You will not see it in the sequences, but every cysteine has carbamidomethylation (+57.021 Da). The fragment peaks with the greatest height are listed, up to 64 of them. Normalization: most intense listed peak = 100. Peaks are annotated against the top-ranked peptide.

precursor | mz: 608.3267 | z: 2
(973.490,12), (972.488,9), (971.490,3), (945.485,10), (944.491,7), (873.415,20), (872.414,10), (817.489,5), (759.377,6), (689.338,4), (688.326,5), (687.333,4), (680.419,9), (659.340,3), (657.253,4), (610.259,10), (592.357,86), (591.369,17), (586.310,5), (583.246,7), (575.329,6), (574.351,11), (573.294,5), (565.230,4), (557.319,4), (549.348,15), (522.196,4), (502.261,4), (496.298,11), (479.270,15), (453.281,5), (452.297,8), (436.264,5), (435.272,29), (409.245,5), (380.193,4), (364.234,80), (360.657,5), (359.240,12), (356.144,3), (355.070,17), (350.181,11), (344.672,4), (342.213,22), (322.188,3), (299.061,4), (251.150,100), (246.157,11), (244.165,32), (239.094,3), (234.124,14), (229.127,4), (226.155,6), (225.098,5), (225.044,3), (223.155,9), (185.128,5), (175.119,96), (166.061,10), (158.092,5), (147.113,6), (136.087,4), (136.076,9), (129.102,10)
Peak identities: no assignments
Call: no confident match

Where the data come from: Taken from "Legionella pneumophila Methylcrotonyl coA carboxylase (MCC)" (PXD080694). The study covers Legionella pneumophila subsp. pneumophila and Legionella pneumophila subsp. pneumophila str. Philadelphia 1. Endogenous methylcrotonyl-CoA carboxylase from Legionella pneumophila was purified by affinity chromatography and resolved by SDS-PAGE. Excised gel bands were analysed by mass spectrometry to confirm the protein components identified in the cryo-EM structure. The sample: strain: Philadelphia 1 (ATCC 33152); extract: StrepXT affinity purification, SDS-PAGE gel band. The protease here was trypsin. MS/MS acquired on Orbitrap Exploris 240.